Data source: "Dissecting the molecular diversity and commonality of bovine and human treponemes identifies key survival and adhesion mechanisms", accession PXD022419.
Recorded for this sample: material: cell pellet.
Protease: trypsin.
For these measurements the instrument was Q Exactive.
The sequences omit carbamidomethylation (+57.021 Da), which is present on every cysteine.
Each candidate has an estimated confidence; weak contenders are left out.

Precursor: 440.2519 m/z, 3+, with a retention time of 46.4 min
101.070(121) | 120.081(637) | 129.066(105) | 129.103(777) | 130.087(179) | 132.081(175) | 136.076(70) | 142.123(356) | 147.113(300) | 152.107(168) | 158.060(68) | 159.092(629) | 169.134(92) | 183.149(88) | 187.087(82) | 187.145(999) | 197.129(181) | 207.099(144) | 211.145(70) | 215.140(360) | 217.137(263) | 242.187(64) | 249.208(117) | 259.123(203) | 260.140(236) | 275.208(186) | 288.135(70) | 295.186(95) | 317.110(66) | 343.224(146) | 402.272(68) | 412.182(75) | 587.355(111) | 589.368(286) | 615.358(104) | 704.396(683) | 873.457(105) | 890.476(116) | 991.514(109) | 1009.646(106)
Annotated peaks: y1 147.113, y2 275.208, y6 589.368, y6²⁺ 295.186, y7 704.396, y8 890.476, y9 991.514, b2 215.140, y1-H2O 129.103, y1-NH3 130.087, b2-H2O 197.129, a2 187.145, internal LK 242.187, internal TW-CO 260.140, internal TW 288.135, internal N[+0.9840]GGS 317.110, imm. W 159.092
First choice: LTLTWN[+0.9840]GGSLKK [0.99]
Chemical formula: C60H99N15O18
Monoisotopic mass: 1317.7293 Da
Mass error: +3.5 ppm
Cleavages seen: 7 of 11